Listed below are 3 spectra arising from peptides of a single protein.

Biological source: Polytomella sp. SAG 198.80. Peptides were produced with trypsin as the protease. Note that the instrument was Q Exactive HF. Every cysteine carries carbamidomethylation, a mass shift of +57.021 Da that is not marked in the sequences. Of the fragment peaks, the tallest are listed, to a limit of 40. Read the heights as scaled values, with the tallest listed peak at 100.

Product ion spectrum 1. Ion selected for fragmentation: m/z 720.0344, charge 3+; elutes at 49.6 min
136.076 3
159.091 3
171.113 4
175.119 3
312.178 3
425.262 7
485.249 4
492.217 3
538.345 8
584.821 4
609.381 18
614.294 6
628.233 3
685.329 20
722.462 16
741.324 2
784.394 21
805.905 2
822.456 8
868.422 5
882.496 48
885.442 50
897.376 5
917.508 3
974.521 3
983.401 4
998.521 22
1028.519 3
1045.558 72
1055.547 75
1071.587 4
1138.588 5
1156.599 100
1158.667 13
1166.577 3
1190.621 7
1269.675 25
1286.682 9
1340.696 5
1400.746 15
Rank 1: WDQSQLNQLYCLAIIHR
Certainty: near certain, 99%
Peaks accounted for:
y1+ 175.119
y2+ 312.178
y3+ 425.262
y4+ 538.345
y5+ 609.381
y6+ 722.462
y7+ 882.496
y8+ 1045.558
y11+ 1400.746
y10-NH3+ 1269.675
b5-NH3+ 628.233
b6-NH3+ 741.324
imm(Y) 136.076
imm(W) 159.091

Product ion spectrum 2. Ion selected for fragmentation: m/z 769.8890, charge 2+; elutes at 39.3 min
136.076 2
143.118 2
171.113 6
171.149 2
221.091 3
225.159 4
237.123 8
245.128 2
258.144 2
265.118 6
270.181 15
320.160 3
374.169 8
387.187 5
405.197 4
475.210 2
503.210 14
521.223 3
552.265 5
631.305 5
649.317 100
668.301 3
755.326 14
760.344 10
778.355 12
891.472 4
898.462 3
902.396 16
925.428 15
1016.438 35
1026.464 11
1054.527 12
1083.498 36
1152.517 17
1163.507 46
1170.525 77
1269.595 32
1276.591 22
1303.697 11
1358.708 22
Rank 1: GLVVSGTFEPFEEK
Certainty: near certain, 99%
Peaks accounted for:
y3+ 405.197
y4+ 552.265
y5+ 649.317
y6+ 778.355
y7+ 925.428
y9+ 1083.498
y10+ 1170.525
y11+ 1269.595
b2+ 171.113
b3+ 270.181
y2-H2O+ 258.144
y3-H2O+ 387.187
y5-H2O+ 631.305
y6-H2O+ 760.344
y10-H2O+ 1152.517
a2+ 143.118
int(PF) 245.128
int(FEP) 374.169
int(EPFE) 503.210

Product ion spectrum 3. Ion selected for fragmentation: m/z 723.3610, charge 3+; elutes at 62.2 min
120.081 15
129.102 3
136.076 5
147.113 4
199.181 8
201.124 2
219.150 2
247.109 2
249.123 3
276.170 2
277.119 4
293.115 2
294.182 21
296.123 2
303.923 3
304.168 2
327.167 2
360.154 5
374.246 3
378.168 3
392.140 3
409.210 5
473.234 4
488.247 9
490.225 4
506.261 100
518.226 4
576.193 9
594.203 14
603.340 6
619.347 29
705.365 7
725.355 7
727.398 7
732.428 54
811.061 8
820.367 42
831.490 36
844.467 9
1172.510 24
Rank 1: ILFEDSDPESGFVLLPDFK
Certainty: near certain, 99%
Peaks accounted for:
y1+ 147.113
y2+ 294.182
y3+ 409.210
y4+ 506.261
y5+ 619.347
y6+ 732.428
y7+ 831.490
b3+ 374.246
b7+ 820.367
y1-H2O+ 129.102
y2-H2O+ 276.170
y4-H2O+ 488.247
b11-H2O+ 1172.510
a2+ 199.181
int(FE-CO) 249.123
int(FE) 277.119
int(GFV) 304.168
int(PDF) 360.154
int(PESGF) 518.226
imm(F) 120.081

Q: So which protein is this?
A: m7GpppX diphosphatase (PPAR00522_LOCUS9338, A0A7S0YF63, Polytomella parva).

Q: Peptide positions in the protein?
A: GLVVSGTFEPFEEK (35-48), ILFEDSDPESGFVLLPDFK (159-177), WDQSQLNQLYCLAIIHR (178-194).

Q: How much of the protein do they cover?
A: In residues: 50 of 310, or 16%.